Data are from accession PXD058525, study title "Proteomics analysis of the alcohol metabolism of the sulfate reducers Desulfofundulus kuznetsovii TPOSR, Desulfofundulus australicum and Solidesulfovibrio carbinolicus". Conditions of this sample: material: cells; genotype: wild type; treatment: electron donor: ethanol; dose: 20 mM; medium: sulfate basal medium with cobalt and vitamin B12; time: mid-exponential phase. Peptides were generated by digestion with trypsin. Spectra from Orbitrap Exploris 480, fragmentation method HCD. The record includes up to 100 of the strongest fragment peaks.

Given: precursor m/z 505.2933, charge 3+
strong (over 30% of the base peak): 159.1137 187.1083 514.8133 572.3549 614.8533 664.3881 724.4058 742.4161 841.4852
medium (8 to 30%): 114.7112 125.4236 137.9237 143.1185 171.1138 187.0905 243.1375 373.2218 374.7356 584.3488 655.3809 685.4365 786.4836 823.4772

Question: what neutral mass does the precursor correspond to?
Taking the proton mass 1.00728 off the m/z and then multiplying by 3 gives 1512.858 Da.

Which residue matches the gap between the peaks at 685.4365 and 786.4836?
The separation is 101.0471, consistent with threonine (T) at residue mass 101.0477.

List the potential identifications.
SVVAELETLAKPTR
How sure: 99%

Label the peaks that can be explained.
a2 = 159.1137 | b2 = 187.1083 | y11(2+) = 614.8533 | y12(2+) = 664.3881 | y5 = 572.3549 | y9(2+) = 514.8133 | y7 = 786.4836 | y3 = 373.2218 | int. VA = 171.1138 | y12-H2O(2+) = 655.3809 | int. VA-CO = 143.1185 | y6 = 685.4365 | int. EL = 243.1375